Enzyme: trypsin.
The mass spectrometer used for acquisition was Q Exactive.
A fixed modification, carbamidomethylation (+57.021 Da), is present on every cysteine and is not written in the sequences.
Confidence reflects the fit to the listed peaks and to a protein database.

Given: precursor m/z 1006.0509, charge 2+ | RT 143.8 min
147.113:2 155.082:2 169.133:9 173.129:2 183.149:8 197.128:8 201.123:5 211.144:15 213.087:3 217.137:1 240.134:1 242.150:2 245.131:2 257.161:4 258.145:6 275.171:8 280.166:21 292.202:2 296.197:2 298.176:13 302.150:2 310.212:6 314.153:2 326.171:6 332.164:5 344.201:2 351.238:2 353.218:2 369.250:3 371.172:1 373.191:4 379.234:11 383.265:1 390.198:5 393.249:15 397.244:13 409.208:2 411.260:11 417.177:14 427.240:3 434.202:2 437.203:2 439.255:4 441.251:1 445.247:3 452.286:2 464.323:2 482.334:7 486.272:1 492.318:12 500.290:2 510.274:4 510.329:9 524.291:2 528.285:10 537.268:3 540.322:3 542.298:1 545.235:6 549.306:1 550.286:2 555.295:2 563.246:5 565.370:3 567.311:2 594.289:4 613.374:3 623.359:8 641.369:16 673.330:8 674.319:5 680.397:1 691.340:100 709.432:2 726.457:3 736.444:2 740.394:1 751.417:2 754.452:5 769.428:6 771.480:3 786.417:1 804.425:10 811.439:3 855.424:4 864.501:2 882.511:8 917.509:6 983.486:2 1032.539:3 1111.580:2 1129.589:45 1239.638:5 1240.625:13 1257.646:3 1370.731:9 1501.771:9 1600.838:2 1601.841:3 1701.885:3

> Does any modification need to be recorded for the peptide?
No, none.

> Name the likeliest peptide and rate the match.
{"LPVTVMLQPDLLPGFDQK": 0.99}

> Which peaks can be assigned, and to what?
mz,ion
147.113,y1
155.082,internal PG
169.133,internal PV-CO
173.129,internal VT-CO
183.149,a2
197.128,internal PV
201.123,internal VT
211.144,b2
213.087,internal PD
217.137,internal ML-CO
242.150,internal LQ
245.131,internal ML
257.161,y2-H2O
258.145,y2-NH3
275.171,y2
280.166,internal PVT-H2O
292.202,b3-H2O
298.176,internal PVT
302.150,internal PGF
310.212,b3
314.153,internal TVM-H2O
326.171,internal PDL
332.164,internal TVM
344.201,internal VML
373.191,internal MLQ
383.265,a4
390.198,y3
393.249,b4-H2O
397.244,internal PVTV
411.260,b4
417.177,internal PGFD
439.255,internal PDLL
445.247,internal TVML
482.334,a5
492.318,b5-H2O
510.329,b5
528.285,internal PVTVM
537.268,y4
545.235,internal PGFDQ
594.289,y5
613.374,a6
623.359,b6-H2O
641.369,b6
673.330,y6-H2O
674.319,y6-NH3
691.340,y6
726.457,a7
736.444,b7-H2O
754.452,b7
786.417,y7-H2O
804.425,y7
864.501,b8-H2O
882.511,b8
917.509,y8
1032.539,y9
1111.580,y10-H2O
1129.589,y10
1239.638,y11-H2O
1240.625,y11-NH3
1257.646,y11
1370.731,y12
1501.771,y13
1600.838,y14
1601.841,y14 13C
1701.885,y15

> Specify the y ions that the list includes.
y1, y2, y3, y4, y5, y6, y7, y8, y9, y10, y11, y12, y13, y14 and y15.

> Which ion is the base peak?
The m/z 691.340 peak is y6, meaning the last 6 residues (PGFDQK), charge 1+.